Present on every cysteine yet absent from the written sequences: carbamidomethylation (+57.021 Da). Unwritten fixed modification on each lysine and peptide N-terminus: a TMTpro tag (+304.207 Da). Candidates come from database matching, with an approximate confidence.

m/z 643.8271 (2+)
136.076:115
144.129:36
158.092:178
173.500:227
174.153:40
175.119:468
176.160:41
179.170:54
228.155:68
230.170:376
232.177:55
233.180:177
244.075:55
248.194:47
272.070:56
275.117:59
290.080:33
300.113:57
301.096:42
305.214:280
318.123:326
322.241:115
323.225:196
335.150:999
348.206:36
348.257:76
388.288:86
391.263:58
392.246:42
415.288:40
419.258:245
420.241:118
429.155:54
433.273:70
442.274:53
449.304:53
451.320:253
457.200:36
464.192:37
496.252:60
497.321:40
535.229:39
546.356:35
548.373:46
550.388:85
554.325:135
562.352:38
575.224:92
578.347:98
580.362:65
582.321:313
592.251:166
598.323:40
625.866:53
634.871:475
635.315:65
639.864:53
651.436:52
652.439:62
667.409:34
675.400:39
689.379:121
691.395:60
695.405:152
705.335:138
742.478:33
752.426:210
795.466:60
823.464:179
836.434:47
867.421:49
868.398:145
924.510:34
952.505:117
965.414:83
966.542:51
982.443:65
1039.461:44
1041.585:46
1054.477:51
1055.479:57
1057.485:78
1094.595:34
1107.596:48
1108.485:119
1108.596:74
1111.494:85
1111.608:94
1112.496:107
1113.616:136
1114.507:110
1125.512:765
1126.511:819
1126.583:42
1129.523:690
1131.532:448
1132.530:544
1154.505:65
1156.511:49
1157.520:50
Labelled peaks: y1 +R = 175.12; y2 +C = 335.15; y3 +E = 464.19; y4 +A = 535.23; y5 +G = 592.25; y6 +L = 705.34; y7 +Y = 868.40; b1 +N = 419.26; b2 +Y = 582.32; b3 +L = 695.41; b4 +G = 752.43; b5 +A = 823.46; b6 +E = 952.51; y1-NH3 = 158.09; y2-NH3 = 318.12; y5-NH3 = 575.22; a1 = 391.26; a2 = 554.33; a3 = 667.41; a5 = 795.47; a6 = 924.51; parent-NH3 2+ = 635.32; immonium Y = 136.08; intact tag = 305.21
Peptide matches:
- NYLGAECR | 99%
Modified residues: only the fixed ones
Precursor mass error: -1.0 ppm
Matched intensity: 34%
Cleavages seen: 7 of 7
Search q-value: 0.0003
Protein: Protein flightless-1 homolog (Flii, Q5RKI5)
Location: 570-577
Stretches of unproven order: none

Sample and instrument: The sample under study is from Rattus norvegicus. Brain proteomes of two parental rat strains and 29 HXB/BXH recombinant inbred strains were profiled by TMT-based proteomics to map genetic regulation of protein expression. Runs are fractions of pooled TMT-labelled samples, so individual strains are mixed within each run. Experimental condition: material: whole brain. Enzyme used for proteolysis: trypsin. Instrument used: Orbitrap Fusion. Fragmentation used: HCD.